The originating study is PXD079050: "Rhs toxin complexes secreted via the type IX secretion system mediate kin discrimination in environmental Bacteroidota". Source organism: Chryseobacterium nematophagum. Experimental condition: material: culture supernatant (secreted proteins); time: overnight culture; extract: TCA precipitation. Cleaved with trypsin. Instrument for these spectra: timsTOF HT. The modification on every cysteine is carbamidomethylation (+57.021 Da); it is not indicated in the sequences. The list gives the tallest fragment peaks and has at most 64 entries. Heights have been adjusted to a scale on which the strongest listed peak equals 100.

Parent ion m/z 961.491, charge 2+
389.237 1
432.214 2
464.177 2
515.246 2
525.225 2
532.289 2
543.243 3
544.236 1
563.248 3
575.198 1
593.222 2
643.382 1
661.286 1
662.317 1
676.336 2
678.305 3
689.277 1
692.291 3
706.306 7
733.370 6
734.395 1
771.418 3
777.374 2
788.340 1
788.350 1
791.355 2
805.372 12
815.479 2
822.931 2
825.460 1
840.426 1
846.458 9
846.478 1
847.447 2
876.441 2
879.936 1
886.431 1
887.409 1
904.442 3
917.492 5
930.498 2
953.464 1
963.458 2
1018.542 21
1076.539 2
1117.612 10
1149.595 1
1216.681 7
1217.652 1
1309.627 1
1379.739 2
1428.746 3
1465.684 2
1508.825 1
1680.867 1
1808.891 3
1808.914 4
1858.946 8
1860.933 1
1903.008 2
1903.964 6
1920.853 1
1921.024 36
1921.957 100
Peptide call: IEGDQYVVTAINETLEK
Match confidence: confident, 99%
Next best: none in contention
Modified residues: none | Monoisotopic mass: 1920.9680 Da | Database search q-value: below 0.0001 | Observed mass: 1920.967 Da | Order not shown by the fragments: G3-Q5, N12-T14, L15-K17
Fragment ions:
389.237: y3
464.177: int. GDQY
515.246: a5
525.225: b5-H2O
543.243: b5
678.305: a6
689.277: b6-NH3
706.306: b6
733.370: y6
777.374: a7
788.350: b7-NH3
805.372: b7
840.426: y15(2+)
846.458: y7
876.441: a8
886.431: b8-H2O
887.409: b8-NH3
904.442: b8
917.492: y8
1018.542: y9
1076.539: b10
1117.612: y10
1216.681: y11
1379.739: y12
1808.891: y16